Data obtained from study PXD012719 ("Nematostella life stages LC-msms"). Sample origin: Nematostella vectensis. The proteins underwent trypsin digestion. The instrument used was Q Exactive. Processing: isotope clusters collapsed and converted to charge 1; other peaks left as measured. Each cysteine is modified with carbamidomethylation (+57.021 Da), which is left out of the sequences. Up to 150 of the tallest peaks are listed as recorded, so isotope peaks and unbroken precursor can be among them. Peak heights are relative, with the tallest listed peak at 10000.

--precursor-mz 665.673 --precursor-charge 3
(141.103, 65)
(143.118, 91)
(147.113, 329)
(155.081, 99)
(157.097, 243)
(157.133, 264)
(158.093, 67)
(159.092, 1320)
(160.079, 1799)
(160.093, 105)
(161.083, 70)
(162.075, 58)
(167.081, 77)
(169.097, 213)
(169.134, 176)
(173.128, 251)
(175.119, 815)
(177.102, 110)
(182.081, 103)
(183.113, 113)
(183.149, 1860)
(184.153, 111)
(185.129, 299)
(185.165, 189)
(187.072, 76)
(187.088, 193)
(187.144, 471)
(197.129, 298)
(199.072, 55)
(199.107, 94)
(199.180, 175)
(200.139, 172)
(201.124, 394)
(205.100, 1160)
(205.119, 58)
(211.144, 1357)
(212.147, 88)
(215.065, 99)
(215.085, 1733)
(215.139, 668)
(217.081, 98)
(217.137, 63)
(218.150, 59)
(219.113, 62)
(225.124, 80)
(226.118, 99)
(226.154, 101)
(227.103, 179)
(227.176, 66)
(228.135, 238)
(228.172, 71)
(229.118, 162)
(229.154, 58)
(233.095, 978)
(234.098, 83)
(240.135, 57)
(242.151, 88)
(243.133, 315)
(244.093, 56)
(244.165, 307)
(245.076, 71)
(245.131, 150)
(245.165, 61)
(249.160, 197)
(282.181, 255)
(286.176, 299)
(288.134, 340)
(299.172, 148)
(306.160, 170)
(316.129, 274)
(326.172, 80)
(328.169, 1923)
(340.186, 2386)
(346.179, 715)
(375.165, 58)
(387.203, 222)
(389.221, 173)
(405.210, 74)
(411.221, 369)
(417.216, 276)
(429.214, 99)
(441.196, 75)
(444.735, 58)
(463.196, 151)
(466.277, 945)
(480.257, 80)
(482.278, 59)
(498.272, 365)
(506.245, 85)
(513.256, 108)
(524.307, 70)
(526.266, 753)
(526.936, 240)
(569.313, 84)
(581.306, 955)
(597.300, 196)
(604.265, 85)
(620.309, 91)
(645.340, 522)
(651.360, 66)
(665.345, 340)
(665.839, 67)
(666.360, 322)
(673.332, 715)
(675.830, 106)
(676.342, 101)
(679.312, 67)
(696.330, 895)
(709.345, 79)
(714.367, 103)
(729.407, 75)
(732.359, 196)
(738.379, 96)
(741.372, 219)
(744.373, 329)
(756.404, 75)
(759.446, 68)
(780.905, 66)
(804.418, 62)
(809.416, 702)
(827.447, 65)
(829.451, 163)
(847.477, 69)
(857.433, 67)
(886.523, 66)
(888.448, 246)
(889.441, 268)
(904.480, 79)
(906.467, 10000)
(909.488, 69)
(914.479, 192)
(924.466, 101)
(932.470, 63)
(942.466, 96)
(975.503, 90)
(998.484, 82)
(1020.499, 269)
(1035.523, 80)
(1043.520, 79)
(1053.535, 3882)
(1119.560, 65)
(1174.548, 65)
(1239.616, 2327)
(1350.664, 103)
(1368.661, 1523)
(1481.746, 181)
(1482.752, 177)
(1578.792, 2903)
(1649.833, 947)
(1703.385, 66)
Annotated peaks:
ion	m/z
internal AP-CO	141.103
internal LA-CO	157.133
y1-NH3	158.093
Imm-W	159.092
Imm-W isotope	160.093
internal AP	169.097
y1	175.119
internal PL-CO	183.149
internal PL-CO isotope	184.153
internal LA	185.129
internal TL-CO	187.144
internal TL-H2O	197.129
internal LD-CO	201.124
a2	205.100
internal PL	211.144
internal PL isotope	212.147
b2-H2O	215.085
internal TL	215.139
internal LE-H2O	225.124
internal LD	229.118
b2	233.095
b2 isotope	234.098
internal LE	243.133
internal FP	245.131
internal LAP	282.181
internal TLA	286.176
internal EW-CO	288.134
internal EW	316.129
internal PLD	326.172
b3-H2O	328.169
internal PLE	340.186
b3	346.179
a4	389.221
y6++	405.210
internal APLE	411.221
b4	417.216
internal LEW	429.214
internal PLDD	441.196
y7-H2O++	444.735
internal EWF	463.196
y3	466.277
internal PLEW	526.266
y4	581.306
internal PLDDY	604.265
y9++	620.309
internal PLEWF	673.332
y10-H2O++	675.830
y5	696.330
internal PLDDYK	732.359
b7-H2O	738.379
y11++	741.372
y6	809.416
y7-NH3	889.441
y7	906.467
b8-H2O	924.466
y8-H2O	1035.523
y8	1053.535
y9	1239.616
y10	1368.661
y11	1481.746
y11 isotope	1482.752
y12	1578.792
y13	1649.833
Top candidate: MTLAPLEWFPLDDYKR (0.99)
Modified residues: none; Elemental formula: C94H139N21O25S; Share of listed intensity explained: 79%; Observed mass: 1993.997 Da